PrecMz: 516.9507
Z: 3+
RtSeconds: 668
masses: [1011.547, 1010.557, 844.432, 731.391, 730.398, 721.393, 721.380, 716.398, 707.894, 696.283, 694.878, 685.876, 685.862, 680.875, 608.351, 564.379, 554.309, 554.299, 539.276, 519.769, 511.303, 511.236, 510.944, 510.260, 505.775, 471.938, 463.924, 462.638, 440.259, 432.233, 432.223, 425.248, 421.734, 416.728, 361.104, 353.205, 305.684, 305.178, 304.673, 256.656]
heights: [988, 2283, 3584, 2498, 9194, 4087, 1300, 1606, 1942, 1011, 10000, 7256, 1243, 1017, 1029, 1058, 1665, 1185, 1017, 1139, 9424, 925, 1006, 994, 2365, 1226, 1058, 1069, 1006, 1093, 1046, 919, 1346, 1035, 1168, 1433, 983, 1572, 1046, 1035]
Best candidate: VSRPAPPPAHPPPSAA
Estimated probability: 99%
Precursor mass error: +6.1 ppm; Intensity explained: 65%; Bonds covered: 8 of 15; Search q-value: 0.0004; Precursor neutral mass: 1547.830 Da
Peak labels: b7(2+) at 353.21, b4 at 440.26, b10(2+) at 505.78, p-H2O(3+) at 510.94, b5 at 511.30, y11(2+) at 519.77, y6 at 539.28, b11(2+) at 554.31, b6 at 608.35, b14-H2O(2+) at 685.88, b14(2+) at 694.88, b15-H2O(2+) at 721.39, b15(2+) at 730.40, y9 at 844.43, b10 at 1010.56

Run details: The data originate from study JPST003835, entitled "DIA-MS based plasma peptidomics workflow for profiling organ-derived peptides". The sample was prepared from Mus musculus. Undigested sample; no protease applied. Acquisition was done on timsTOF HT.